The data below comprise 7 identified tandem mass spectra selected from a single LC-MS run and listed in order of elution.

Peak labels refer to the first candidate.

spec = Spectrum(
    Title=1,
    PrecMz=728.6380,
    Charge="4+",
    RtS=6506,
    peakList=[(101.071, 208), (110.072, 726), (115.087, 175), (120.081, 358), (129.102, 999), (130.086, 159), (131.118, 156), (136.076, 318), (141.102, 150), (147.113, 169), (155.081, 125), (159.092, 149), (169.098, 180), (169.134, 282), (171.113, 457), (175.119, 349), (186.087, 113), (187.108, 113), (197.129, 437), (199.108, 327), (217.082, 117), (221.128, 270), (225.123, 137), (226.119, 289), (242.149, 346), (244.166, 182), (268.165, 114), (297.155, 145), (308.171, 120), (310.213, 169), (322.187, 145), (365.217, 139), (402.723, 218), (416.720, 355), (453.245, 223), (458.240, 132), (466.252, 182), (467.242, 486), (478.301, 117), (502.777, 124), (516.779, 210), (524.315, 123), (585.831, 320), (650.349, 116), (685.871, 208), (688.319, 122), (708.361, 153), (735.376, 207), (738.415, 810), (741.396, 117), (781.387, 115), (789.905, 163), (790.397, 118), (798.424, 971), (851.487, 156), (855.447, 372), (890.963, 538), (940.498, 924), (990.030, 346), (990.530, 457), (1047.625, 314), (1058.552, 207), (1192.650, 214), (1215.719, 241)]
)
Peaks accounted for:
y1 +R	175.119
y9^2	585.831
y10^2 +E	650.349
y11^2 +A	685.871
y13^2 +PQ	798.424
y14^2 +N	855.447
y15^2 +A	890.963
y16^2 +V	940.498
y17^2 +V	990.030
y18^2 +H	1058.552
b2 +TP	199.108
b9^2	467.242
b10^2 +V	516.779
y13-NH3^2	789.905
b7-NH3	708.361
b9-H2O^2	458.240
a2	171.113
internal PV-CO	169.134
internal AN	186.087
internal PV	197.129
internal PQ	226.119
internal QL	242.149
internal PVA	268.165
internal PQA	297.155
internal VAH	308.171
imm. Q	101.071
imm. H	110.072
imm. W	159.092
y17^2 13C	990.530
Shortlist:
1. TPSDKPVAHVVANPQAEGQLQWLNRR, fairly high
Observed mass: 2910.523 Da | Order not fixed by the main ion series: T1-P2, S3-A8, P14-Q15, G18-R25

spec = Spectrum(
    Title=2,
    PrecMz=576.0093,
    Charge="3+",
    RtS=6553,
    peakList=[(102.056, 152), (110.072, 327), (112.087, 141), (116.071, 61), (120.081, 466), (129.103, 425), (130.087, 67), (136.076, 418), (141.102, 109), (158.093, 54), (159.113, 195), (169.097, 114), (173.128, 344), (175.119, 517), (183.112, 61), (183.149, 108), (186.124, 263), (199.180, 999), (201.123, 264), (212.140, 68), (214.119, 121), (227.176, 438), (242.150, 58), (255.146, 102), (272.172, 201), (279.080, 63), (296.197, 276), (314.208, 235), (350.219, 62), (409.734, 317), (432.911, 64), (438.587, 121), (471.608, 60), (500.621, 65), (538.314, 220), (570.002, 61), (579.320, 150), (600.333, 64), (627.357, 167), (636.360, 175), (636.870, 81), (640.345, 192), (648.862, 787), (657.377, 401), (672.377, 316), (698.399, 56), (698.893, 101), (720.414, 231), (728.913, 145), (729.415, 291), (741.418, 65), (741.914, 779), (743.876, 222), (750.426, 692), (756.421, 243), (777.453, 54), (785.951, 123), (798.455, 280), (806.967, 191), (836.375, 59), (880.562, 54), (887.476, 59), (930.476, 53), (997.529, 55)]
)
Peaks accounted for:
y1 +R	175.119
y2 +P	272.172
y7^2	409.734
y11^2	657.377
y12^3 +V	471.608
y13^2 +S	750.426
y13^3	500.621
y14^2 +L	806.967
y14^3	538.314
b2 +LL	227.176
b3 +S	314.208
y1-NH3	158.093
y2-NH3	255.146
y8-NH3	930.476
y10-NH3^2	600.333
y11-NH3^2	648.862
y12-NH3^2	698.399
y13-H2O^2	741.418
y13-NH3^2	741.914
y14-NH3^2	798.455
b3-H2O	296.197
a2	199.180
parent-H2O^3	570.002
internal LS-CO	173.128
internal LS-H2O	183.112
internal LS	201.123
imm. E	102.056
imm. R-NH3	112.087
imm. Y	136.076
Shortlist:
1. LLSVPLREGYGRIPR, high
Observed mass: 1725.006 Da | Order not fixed by the main ion series: P5-E8, G9-I13

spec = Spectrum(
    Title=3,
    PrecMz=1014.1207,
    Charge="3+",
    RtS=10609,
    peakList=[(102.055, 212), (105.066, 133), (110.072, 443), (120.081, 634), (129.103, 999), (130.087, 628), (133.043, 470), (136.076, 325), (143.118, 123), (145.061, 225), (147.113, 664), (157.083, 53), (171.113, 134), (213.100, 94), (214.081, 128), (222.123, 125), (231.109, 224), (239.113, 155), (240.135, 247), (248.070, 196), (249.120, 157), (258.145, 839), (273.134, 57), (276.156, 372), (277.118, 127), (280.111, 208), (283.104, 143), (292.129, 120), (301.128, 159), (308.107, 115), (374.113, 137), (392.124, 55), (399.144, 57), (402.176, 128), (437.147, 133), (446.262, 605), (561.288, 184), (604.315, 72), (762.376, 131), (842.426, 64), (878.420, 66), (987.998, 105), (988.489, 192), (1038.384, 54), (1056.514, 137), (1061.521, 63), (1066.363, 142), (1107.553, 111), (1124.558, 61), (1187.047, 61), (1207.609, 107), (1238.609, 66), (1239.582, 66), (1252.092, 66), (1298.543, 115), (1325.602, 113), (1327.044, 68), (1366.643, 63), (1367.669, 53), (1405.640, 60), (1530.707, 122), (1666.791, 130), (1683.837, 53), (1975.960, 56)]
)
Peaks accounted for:
y1 +K	147.113
y2 +E	276.156
y4 +GL	446.262
y5 +D	561.288
y10	1207.609
y10^2	604.315
y14	1683.837
y14^2	842.426
y16^2 +YQ	987.998
y17^2 +H	1056.514
y19^2 +C(+57.02)T	1187.047
b2 +GS	145.061
b4 +SC(+57.02)	392.124
b9	1066.363
y1-H2O	129.103
y1-NH3	130.087
y2-H2O	258.145
b3-H2O	214.081
b4-H2O	374.113
internal GL-CO	143.118
internal GL	171.113
internal TH	239.113
internal SC(+57.02)	248.070
internal HY-CO	273.134
internal FE	277.118
internal C(+57.02)F-CO	280.111
internal YQ	292.129
internal HY	301.128
internal C(+57.02)F	308.107
internal C(+57.02)TH	399.144
internal THY	402.176
internal C(+57.02)FE	437.147
imm. E	102.055
imm. H	110.072
imm. F	120.081
imm. C(cam)	133.043
imm. Y	136.076
Shortlist:
1. GSSC(+57.02)FEC(+57.02)THYQSFLEYREVVDGLEK, fairly high
Observed mass: 3039.340 Da | Order not fixed by the main ion series: G1-S2, S3-C4, F5-E6, C7-T8, Y10-Q11, S12-E15, Y16-V20, G22-L23

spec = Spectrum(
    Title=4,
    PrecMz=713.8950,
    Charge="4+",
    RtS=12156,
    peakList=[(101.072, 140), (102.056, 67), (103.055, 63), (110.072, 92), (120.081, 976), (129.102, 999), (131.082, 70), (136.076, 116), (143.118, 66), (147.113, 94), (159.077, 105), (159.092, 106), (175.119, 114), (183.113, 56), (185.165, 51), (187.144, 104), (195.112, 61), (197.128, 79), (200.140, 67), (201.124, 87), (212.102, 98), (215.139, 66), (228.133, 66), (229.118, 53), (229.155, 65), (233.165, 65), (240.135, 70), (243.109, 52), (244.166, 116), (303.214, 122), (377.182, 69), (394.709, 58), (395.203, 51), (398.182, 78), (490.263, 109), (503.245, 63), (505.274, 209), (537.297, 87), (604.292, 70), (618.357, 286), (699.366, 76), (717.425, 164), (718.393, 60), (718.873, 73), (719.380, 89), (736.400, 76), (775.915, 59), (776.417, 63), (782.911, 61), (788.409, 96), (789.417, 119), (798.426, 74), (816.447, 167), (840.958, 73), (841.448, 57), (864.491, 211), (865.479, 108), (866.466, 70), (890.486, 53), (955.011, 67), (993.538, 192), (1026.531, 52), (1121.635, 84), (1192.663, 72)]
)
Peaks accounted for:
y1 +K	147.113
y2 +R	303.214
y4 +SD	505.274
y5 +I	618.357
y6 +V	717.425
y7 +F	864.491
y8 +E	993.538
y9 +K	1121.635
y10 +A	1192.663
y14^2	840.958
y15^2 +V	890.486
y16^2 +E	955.011
b2 +TG	159.077
b5 +TDK	503.245
b6 +T	604.292
b8 +LV	816.447
b10^2 +KE	537.297
b16^2	866.466
y1-H2O	129.102
y12-H2O^2	718.393
y12-NH3^2	718.873
y13-NH3^2	782.911
b7-H2O	699.366
b8-H2O	798.426
a2	131.082
internal IS-H2O	183.113
internal TL-CO	187.144
internal TL-H2O	197.128
internal AK	200.140
internal IS	201.124
internal TL	215.139
internal VQ	228.133
internal EV	229.118
internal QN	243.109
imm. Q	101.072
imm. E	102.056
imm. F	120.081
y12-NH3^2 13C	719.380
Shortlist:
1. TGTDKTLVKEVVQNFAKEFVISDRK, high
Observed mass: 2851.551 Da | Order not fixed by the main ion series: T1-G2, T3-K5, L7-V8, V12-F15, S22-D23

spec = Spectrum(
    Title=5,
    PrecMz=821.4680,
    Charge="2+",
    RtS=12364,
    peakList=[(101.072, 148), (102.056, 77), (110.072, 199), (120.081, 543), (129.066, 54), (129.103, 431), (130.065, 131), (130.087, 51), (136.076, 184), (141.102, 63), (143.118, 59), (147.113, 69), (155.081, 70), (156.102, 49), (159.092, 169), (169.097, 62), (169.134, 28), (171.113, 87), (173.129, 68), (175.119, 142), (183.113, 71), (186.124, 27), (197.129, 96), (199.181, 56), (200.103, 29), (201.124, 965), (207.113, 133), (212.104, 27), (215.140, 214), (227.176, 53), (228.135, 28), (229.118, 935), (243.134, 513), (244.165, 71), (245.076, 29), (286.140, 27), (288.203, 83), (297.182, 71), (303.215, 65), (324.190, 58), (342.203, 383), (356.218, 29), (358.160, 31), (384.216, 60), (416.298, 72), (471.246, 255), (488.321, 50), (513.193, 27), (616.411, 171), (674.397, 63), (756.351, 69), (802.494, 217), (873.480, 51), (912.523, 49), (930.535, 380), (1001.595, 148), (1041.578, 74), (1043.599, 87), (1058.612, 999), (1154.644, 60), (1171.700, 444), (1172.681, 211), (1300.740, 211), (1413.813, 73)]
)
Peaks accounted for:
y1 +K	147.113
y2 +R	303.215
y3 +L	416.298
y5 +SI	616.411
y6 +W	802.494
y8 +AQ	1001.595
y9 +G	1058.612
y10 +I	1171.700
y11 +E	1300.740
y12 +L	1413.813
b2 +DI	229.118
b3 +L	342.203
b4 +E	471.246
y1-H2O	129.103
y1-NH3	130.087
y9-NH3	1041.578
b3-H2O	324.190
a2	201.124
internal GA	129.066
internal IG-CO	143.118
internal IG	171.113
internal IL-CO	199.181
internal AQ	200.103
internal LE-CO	215.140
internal IL	227.176
internal LE	243.134
internal ILE	356.218
imm. Q	101.072
imm. E	102.056
imm. W	159.092
Shortlist:
1. DILEIGAQWSILRK, high
Observed mass: 1640.921 Da | Order not fixed by the main ion series: D1-I2, A7-Q8, S10-I11

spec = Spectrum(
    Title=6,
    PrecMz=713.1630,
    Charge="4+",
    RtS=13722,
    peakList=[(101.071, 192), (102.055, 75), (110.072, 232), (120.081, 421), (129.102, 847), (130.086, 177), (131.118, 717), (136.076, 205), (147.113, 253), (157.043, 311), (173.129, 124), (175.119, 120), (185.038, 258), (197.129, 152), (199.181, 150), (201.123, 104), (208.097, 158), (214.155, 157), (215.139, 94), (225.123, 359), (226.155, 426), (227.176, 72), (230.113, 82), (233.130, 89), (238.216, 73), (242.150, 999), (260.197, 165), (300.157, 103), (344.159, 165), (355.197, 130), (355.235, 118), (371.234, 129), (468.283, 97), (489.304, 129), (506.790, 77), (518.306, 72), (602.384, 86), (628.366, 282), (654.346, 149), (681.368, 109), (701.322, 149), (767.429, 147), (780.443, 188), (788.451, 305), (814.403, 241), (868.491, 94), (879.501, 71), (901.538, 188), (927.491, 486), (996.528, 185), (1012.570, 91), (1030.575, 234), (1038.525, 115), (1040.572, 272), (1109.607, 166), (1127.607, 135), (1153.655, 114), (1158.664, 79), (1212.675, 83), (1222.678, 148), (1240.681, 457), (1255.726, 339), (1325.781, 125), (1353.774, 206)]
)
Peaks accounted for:
y1 +K	147.113
y2 +L	260.197
y4 +TQ	489.304
y5 +L	602.384
y7 +GE	788.451
y8 +I	901.538
y9 +E	1030.575
y10 +K	1158.664
y11 +P	1255.726
y11^2	628.366
b2 +LQ	242.150
b3 +I	355.235
y1-H2O	129.102
y1-NH3	130.086
y3-NH3	371.234
y9-H2O	1012.570
y9-H2O^2	506.790
b2-NH3	225.123
b9-H2O^2	518.306
b22-H2O^2	1222.678
a2	214.155
internal EIG	300.157
internal PKE	355.197
internal LPKE	468.283
internal PKEIGE	654.346
imm. Q	101.071
imm. E	102.055
Shortlist:
1. LQILSLRDNDLISLPKEIGELTQLK, fairly high
Observed mass: 2848.623 Da | Order not fixed by the main ion series: L1-Q2, L4-L14, G19-E20, T22-Q23

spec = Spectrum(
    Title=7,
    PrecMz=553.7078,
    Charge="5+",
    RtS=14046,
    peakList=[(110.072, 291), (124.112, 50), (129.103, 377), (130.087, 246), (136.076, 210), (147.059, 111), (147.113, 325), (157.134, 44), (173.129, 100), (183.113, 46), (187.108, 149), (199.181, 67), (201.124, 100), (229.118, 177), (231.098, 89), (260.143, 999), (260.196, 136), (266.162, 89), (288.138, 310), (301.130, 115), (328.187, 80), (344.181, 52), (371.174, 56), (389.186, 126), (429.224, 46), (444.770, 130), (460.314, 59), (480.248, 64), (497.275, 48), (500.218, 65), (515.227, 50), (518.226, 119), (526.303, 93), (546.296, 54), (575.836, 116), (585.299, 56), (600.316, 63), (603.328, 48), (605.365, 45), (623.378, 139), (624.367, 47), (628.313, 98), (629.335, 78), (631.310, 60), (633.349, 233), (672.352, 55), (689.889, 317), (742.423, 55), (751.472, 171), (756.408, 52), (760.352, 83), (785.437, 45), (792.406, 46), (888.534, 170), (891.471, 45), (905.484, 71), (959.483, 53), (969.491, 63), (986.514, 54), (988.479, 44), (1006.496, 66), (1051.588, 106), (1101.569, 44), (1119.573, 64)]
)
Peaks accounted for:
y1 +K	147.113
y2 +I	260.196
y4 +SL	460.314
y5 +Y	623.378
y6 +K	751.472
y7 +H	888.534
y7^2	444.770
y8 +Y	1051.588
y8^2	526.303
y9^2 +V	575.836
y10^2 +D	633.349
y11^2 +I	689.889
b2 +(+43.01)-ML	288.138
b3 +T	389.186
b4 +E	518.226
b5 +L	631.310
b6 +E	760.352
b8 +KA	959.483
b8^2	480.248
y1-H2O	129.103
y1-NH3	130.087
y5-H2O	605.365
b3-H2O	371.174
b4-H2O	500.218
b10-NH3^2	585.299
a1	147.059
a2	260.143
internal SI-CO	173.129
internal SI-H2O	183.113
internal SI	201.124
internal ID	229.118
internal TE	231.098
internal HK	266.162
internal YH	301.130
internal IDV	328.187
internal LTE	344.181
internal YHK	429.224
internal DVYH	515.227
imm. H	110.072
imm. Y	136.076
Shortlist:
1. (+43.01)-MLTELEKALNSIIDVYHKYSLIK, high
Observed mass: 2763.503 Da | Order not fixed by the main ion series: M1-L2, K7-A8, L9-I12, S20-L21

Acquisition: The material is from Homo sapiens. Sample conditions: material: peripheral blood mononuclear cells; treatment: inflammatory stimulation; extract: cytoplasmic protein fraction; method: Q Exactive, shotgun LC-MS/MS. Cleaved with trypsin. For these spectra the fragmentation method was HCD.